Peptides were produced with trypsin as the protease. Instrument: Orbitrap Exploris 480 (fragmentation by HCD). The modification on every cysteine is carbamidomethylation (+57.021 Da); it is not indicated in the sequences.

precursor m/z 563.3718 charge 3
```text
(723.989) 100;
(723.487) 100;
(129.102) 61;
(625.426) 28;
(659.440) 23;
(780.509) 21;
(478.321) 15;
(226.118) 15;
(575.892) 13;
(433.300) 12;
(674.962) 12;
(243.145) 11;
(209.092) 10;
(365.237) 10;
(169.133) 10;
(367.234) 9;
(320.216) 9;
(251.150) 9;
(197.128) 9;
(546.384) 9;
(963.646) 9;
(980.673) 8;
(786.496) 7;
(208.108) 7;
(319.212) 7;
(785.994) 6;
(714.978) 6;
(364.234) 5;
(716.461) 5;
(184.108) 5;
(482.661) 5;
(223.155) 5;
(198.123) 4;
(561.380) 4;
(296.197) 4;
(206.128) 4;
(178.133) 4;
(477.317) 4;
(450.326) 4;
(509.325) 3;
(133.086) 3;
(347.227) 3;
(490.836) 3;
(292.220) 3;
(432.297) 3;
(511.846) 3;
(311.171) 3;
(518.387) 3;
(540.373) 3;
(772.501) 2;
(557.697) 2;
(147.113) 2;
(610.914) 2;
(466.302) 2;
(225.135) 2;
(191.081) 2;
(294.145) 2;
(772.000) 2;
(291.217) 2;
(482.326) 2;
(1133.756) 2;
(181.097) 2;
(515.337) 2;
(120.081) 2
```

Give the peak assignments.
723.989 [y13++ isotope] | 723.487 [y13++] | 129.102 [y1-H2O] | 625.426 [y11++] | 780.509 [y14++] | 226.118 [b2-NH3] | 575.892 [y10++] | 674.962 [y12++] | 243.145 [b2] | 367.234 [PVVA internal] | 963.646 [y8-NH3] | 980.673 [y8] | 714.978 [y13-NH3++] | 482.661 [y13+++] | 296.197 [PVV internal] | 490.836 [y8++] | 311.171 [NPV internal] | 540.373 [y9++] | 772.501 [y14-NH3++ isotope] | 557.697 [precursor-NH3+++] | 147.113 [y1] | 466.302 [PVVAV internal] | 225.135 [b2-H2O] | 772.000 [y14-NH3++] | 482.326 [y8-NH3++] | 1133.756 [y10-NH3]

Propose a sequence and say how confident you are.
1) KNPVVAVPVVLRRLK (0.99)